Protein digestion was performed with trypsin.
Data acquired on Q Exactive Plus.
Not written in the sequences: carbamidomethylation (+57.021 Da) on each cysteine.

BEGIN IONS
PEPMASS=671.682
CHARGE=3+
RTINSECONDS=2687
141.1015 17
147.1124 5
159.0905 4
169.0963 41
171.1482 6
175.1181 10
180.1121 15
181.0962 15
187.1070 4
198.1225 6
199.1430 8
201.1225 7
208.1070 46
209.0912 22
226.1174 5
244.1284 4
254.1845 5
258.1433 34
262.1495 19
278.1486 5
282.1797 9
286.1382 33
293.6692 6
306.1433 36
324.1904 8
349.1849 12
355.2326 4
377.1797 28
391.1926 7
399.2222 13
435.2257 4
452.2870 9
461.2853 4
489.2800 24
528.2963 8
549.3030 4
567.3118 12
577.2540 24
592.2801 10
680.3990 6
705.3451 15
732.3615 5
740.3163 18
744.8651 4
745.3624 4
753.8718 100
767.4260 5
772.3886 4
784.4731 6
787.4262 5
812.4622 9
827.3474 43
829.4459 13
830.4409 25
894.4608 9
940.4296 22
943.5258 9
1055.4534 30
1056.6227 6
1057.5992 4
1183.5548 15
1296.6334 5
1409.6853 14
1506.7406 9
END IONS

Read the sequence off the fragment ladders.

The 3+ precursor at m/z 671.682 corresponds to a neutral mass of 2012.024 Da.

y ladder, read from the C-terminal end, beginning with water plus a proton (19.018):
y1 175.1181: +156.1003 = R
y2 262.1495: +87.0314 = S
y3 391.1926: +129.0431 = E
y? 577.2540: +186.0614 = maybe W, or A + D, or E + G; order not shown
y? 740.3163: +163.0623 = Y
y? 827.3474: +87.0311 = S
y? 940.4296: +113.0822 = L/I
y? 1055.4534: +115.0238 = D
y? 1183.5548: +128.1014 = K
y? 1296.6334: +113.0786 = L/I
y? 1409.6853: +113.0519 = P(+15.99)
y? 1506.7406: +97.0553 = P
Spacing between the final y ion and MH+: 506.29 = an open gap

Combined: <506.29>PP[Oxidation]LKDLSY<186.0614>ESR. These steps give only the mass of each gap. Each L may be isoleucine.

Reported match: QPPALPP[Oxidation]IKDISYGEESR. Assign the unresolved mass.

506.29: QPPAL, 506.285 by calculation
186.0614: GE, 186.064 by calculation
Whole peptide: calculated 2012.021 Da, measured 2012.024.

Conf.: 0.90
Peak identities: y13(2+) = 753.8718, b2-18 = 208.1070, y7 = 827.3474, PA internal = 169.0963, b3-17 = 306.1433, y9 = 1055.4534, b4-17 = 377.1797, y5 = 577.2540, b5-18 = 489.2800, b2-17 = 209.0912, y8 = 940.4296, y2 = 262.1495, y6 = 740.3163, PA-28 internal = 141.1015, y10 = 1183.5548, y12(2+) = 705.3451, y12 = 1409.6853, PP[Oxidation]IKD internal = 567.3118, y10(2+) = 592.2801, y1 = 175.1181, y16(2+) = 894.4608, y13 = 1506.7406, PAL internal = 282.1797, PP[Oxidation]IK internal = 452.2870, b8-18 = 812.4622, b10-18(2+) = 528.2963, LPP[Oxidation] internal = 324.1904, y3 = 391.1926, IS internal = 201.1225, PP[Oxidation]IKDI internal = 680.3990, a2 = 198.1225, y11 = 1296.6334, b2 = 226.1174, y13-17(2+) = 745.3624, y13-18(2+) = 744.8651, P[Oxidation]IK internal = 355.2326, KD internal = 244.1284